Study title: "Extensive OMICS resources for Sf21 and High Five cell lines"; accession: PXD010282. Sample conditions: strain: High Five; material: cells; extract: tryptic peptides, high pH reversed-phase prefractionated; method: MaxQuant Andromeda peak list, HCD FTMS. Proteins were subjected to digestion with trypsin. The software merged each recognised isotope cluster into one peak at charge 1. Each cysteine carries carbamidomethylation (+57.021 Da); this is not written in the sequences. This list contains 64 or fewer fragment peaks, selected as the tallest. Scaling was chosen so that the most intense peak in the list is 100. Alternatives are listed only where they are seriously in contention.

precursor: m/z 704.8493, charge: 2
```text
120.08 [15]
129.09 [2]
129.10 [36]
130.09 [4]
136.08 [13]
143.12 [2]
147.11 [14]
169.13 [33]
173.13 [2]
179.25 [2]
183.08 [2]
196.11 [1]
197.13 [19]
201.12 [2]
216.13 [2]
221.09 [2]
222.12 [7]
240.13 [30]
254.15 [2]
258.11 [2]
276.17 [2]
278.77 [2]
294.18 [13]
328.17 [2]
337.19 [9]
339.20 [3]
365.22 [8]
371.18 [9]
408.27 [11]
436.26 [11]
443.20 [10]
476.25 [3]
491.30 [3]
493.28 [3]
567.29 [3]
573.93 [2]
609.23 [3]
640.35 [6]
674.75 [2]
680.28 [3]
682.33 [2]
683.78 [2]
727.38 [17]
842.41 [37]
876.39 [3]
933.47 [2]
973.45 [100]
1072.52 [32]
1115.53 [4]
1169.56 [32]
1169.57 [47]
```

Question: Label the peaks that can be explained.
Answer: 147.11 = y1 | 294.18 = y2 | 365.22 = y3 | 493.28 = y4 | 640.35 = y5 | 727.38 = y6 | 842.41 = y7 | 973.45 = y8 | 1072.52 = y9 | 1169.56 = y10 | 240.13 = b2 | 337.19 = b3 | 436.26 = b4 | 567.29 = b5 | 682.33 = b6 | 1115.53 = b10 | 129.10 = y1-H2O | 130.09 = y1-NH3 | 276.17 = y2-H2O | 476.25 = y4-NH3 | 222.12 = b2-H2O | 169.13 = internal PV-CO | 197.13 = internal PV | 328.17 = internal PVM | 443.20 = internal PVMD | 120.08 = immonium F

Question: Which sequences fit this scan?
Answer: (-17.03)-QKPVMDSFQAFK
Match probability: 99%